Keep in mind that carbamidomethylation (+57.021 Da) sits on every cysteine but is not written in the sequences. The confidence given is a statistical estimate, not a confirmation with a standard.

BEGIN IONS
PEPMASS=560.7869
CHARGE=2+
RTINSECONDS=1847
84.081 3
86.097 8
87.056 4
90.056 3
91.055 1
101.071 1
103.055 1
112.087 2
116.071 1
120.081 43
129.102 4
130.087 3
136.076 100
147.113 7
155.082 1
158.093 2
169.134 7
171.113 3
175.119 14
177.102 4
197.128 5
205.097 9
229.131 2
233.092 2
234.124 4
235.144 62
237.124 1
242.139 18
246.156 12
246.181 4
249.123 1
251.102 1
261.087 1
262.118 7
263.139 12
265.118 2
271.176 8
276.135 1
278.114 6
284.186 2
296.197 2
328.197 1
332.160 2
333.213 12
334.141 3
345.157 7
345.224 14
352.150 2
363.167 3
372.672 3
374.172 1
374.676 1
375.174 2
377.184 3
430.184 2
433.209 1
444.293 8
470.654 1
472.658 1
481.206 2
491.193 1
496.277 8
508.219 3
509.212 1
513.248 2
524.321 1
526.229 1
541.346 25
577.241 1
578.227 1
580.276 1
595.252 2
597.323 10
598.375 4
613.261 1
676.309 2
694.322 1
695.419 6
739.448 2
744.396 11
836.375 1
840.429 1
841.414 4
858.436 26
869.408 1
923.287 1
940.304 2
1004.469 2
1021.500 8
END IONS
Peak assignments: 147.11 [y1 +K]; 246.18 [y2 +V]; 333.21 [y3 +S]; 496.28 [y4 +Y]; 597.32 [y5 +T]; 744.40 [y6 +F]; 858.44 [y7 +N]; 1021.50 [y8 +Y]; 263.14 [b2 +VY]; 377.18 [b3 +N]; 129.10 [y1-18]; 130.09 [y1-17]; 840.43 [y7-18]; 841.41 [y7-17]; 1004.47 [y8-17]; 235.14 [a2]; 233.09 [int. YS-18]; 234.12 [int. NF-28]; 237.12 [int. TY-28]; 249.12 [int. FT]; 251.10 [int. YS]; 262.12 [int. NF]; 265.12 [int. TY]; 278.11 [int. YN]; 334.14 [int. TYS-18]; 345.16 [int. NFT-18]; 352.15 [int. TYS]; 363.17 [int. NFT]; 526.23 [int. YNFT]; 84.08 [Imm-K-17]; 87.06 [Imm-N]; 120.08 [Imm-F]; 136.08 [Imm-Y]
Rank 1: VYNFTYSVK - 99%
Modifications: none
Chemical formula: C54H77N11O15
Mass error: -0.7 ppm
Share of listed intensity explained: 64%
Backbone bonds with an ion: 8 of 8
Protein match: Lipoprotein (MXAN_7000, Q1CWW0)
Protein positions: 326-334
Precursor neutral mass: 1119.559 Da
Residues whose order the peaks leave open: none

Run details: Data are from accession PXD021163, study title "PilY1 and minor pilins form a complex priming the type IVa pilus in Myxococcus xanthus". This sample is of Myxococcus xanthus DK 1622 origin. Conditions of this sample: strain: DK1622 derivative. Proteins were proteolysed with trypsin. The mass spectrometer used for acquisition was Q Exactive.